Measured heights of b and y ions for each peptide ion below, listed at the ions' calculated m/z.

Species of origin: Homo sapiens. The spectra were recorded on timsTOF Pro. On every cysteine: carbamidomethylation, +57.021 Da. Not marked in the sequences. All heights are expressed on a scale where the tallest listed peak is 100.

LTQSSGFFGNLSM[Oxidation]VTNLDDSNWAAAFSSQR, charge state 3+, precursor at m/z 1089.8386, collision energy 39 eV
303.178 -> 54 <y2>
390.210 -> 61 <y3>
430.230 -> 44 <b4>
477.242 -> 92 <y4>
512.254 -> 33 <y9^2+>
517.262 -> 9 <b5>
624.310 -> 77 <y5>
695.347 -> 92 <y6>
721.352 -> 9 <b7>
727.818 -> 41 <y13^2+>
766.384 -> 43 <y7>
784.360 -> 28 <y14^2+>
837.421 -> 98 <y8>
868.420 -> 9 <b8>
891.906 -> 23 <y16^2+>
925.441 -> 18 <b9>
1014.958 -> 100 <y18^2+>
1023.501 -> 23 <y9>
1039.484 -> 48 <b10>
1058.474 -> 45 <y19^2+>
1115.016 -> 36 <y20^2+>
1137.544 -> 54 <y10>
1152.568 -> 37 <b11>
1172.037 -> 35 <y21^2+>
1200.548 -> 32 <y22^2+>
1239.600 -> 28 <b12>
1274.082 -> 19 <y23^2+>
1339.603 -> 9 <y12>
1567.714 -> 9 <y14>

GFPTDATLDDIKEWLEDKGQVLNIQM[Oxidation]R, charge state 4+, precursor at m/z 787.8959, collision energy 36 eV
322.154 -> 9 <y2>
339.174 -> 95 <y5^2+>
395.716 -> 59 <y6^2+>
450.213 -> 100 <y3>
509.279 -> 54 <y8^2+>
537.790 -> 31 <y9^2+>
563.297 -> 39 <y4>
589.262 -> 19 <b6>
601.837 -> 58 <y10^2+>
659.351 -> 38 <y11^2+>
677.340 -> 77 <y5>
690.309 -> 10 <b7>
723.872 -> 33 <y12^2+>
780.414 -> 41 <y13^2+>
790.424 -> 48 <y6>
873.454 -> 36 <y14^2+>
889.492 -> 29 <y7>
916.441 -> 67 <b16^2+>
918.420 -> 8 <b9>
937.975 -> 68 <y15^2+>
1002.023 -> 44 <y16^2+>
1017.551 -> 41 <y8>
1058.565 -> 37 <y17^2+>
1074.572 -> 34 <y9>
1116.078 -> 40 <y18^2+>
1173.592 -> 12 <y19^2+>
1202.667 -> 33 <y10>
1230.134 -> 19 <y20^2+>
1280.657 -> 47 <y21^2+>
1317.694 -> 33 <y11>
1373.689 -> 33 <y23^2+>
1424.213 -> 9 <y24^2+>
1446.737 -> 9 <y12>

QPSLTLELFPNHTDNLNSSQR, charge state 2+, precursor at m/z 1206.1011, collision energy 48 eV
313.151 -> 100 <b3>
769.409 -> 30 <b7>
818.411 -> 41 <y7>
933.438 -> 52 <y8>
1029.562 -> 44 <b9>
1034.486 -> 54 <y9>
1171.545 -> 30 <y10>
1382.641 -> 49 <y12>

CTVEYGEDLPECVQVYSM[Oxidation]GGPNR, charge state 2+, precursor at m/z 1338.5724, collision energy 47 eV
653.260 -> 84 <b5>
710.281 -> 40 <b6>
734.325 -> 100 <y7>
897.388 -> 45 <y8>
1124.515 -> 20 <y10>

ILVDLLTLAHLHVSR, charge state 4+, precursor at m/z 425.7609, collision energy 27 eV
227.175 -> 56 <b2>
361.219 -> 20 <y3>
374.714 -> 47 <y6^2+>
410.233 -> 60 <y7^2+>
441.271 -> 46 <b4>
498.278 -> 100 <y4>
554.355 -> 75 <b5>
611.362 -> 51 <y5>
687.896 -> 48 <y12^2+>
748.421 -> 72 <y6>
819.458 -> 21 <y7>
932.542 -> 32 <y8>
1033.590 -> 9 <y9>
1146.674 -> 10 <y10>

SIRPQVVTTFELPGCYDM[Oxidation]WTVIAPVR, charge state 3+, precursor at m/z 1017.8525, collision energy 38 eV
291.672 -> 38 <b5^2+>
357.224 -> 35 <b3>
371.240 -> 26 <y3>
390.740 -> 61 <b7^2+>
442.277 -> 57 <y4>
491.788 -> 29 <b9^2+>
544.800 -> 33 <y9^2+>
555.361 -> 46 <y5>
565.322 -> 23 <b10^2+>
629.843 -> 57 <b11^2+>
654.430 -> 32 <y6>
681.404 -> 10 <b6>
686.385 -> 20 <b12^2+>
734.912 -> 27 <b13^2+>
755.477 -> 15 <y7>
763.422 -> 13 <b14^2+>
780.473 -> 22 <b7>
840.897 -> 100 <y14^2+>
843.438 -> 17 <b15^2+>
881.520 -> 17 <b8>
897.439 -> 32 <y15^2+>
924.969 -> 9 <b16^2+>
941.557 -> 14 <y8>
982.568 -> 34 <b9>
1056.000 -> 29 <b18^2+>
1086.019 -> 17 <y18^2+>
1088.592 -> 23 <y9>
1129.636 -> 4 <b10>
1136.542 -> 16 <y19^2+>
1149.040 -> 17 <b19^2+>
1199.564 -> 16 <b20^2+>
1203.619 -> 4 <y10>
1235.611 -> 29 <y21^2+>
1249.098 -> 28 <b21^2+>
1258.679 -> 24 <b11>
1305.640 -> 19 <b22^2+>
1341.159 -> 18 <b23^2+>
1348.167 -> 12 <y23^2+>
1366.682 -> 12 <y11>
1371.763 -> 14 <b12>
1525.837 -> 4 <b14>
1583.734 -> 20 <y13>
1680.787 -> 18 <y14>

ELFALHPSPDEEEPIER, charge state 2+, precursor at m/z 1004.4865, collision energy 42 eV
461.239 -> 100 <b4>
574.324 -> 16 <b5>
643.341 -> 37 <y5>
711.382 -> 73 <b6>
772.384 -> 74 <y6>
895.467 -> 89 <b8>
901.426 -> 66 <y7>
1297.591 -> 16 <y11>
1434.650 -> 76 <y12>

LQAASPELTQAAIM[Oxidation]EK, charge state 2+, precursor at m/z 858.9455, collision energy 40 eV
242.150 -> 100 <b2>
276.155 -> 68 <y2>
313.187 -> 53 <b3>
423.191 -> 75 <y3>
471.256 -> 97 <b5>
536.275 -> 59 <y4>
607.312 -> 47 <y5>
678.349 -> 92 <y6>
806.408 -> 49 <y7>
907.455 -> 39 <y8>
1020.539 -> 28 <y9>
1149.582 -> 20 <y10>
1246.635 -> 49 <y11>
1333.667 -> 57 <y12>